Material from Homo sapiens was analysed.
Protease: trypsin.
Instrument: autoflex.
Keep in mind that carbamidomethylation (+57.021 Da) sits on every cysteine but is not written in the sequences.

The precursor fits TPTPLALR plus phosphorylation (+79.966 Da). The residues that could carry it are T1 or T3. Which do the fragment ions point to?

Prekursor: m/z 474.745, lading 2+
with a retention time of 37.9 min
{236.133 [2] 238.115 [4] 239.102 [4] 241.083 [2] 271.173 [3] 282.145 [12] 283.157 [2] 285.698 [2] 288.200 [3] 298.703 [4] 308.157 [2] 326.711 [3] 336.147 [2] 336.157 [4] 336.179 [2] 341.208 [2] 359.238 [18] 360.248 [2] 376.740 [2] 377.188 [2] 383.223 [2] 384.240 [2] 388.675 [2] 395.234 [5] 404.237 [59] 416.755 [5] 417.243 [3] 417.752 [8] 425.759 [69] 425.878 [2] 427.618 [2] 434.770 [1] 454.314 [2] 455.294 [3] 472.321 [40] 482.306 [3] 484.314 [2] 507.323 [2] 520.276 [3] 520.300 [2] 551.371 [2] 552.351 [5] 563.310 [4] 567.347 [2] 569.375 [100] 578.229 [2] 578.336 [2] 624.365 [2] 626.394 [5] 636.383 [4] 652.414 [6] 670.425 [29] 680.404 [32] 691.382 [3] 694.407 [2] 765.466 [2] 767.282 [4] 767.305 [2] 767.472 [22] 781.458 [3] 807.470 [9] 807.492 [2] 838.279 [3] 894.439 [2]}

The modification lies on T1, hence T[Phospho]PTPLALR. Localization to T1 is in line with y7^2 at 384.240, y6 at 670.425 and y7 at 767.472; localization to T3 is not.

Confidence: high
Fragment ions:
y2-NH3 271.173
b3-H3PO4 282.145
y2 288.200
y6-H2O^2 326.711
y3 359.238
y7^2 384.240
p-H3PO4^2 425.759
y4-H2O 454.314
y4-NH3 455.294
y4 472.321
y5-NH3 552.351
b6-H3PO4 563.310
y5 569.375
y6-H2O 652.414
y6 670.425
y7 767.472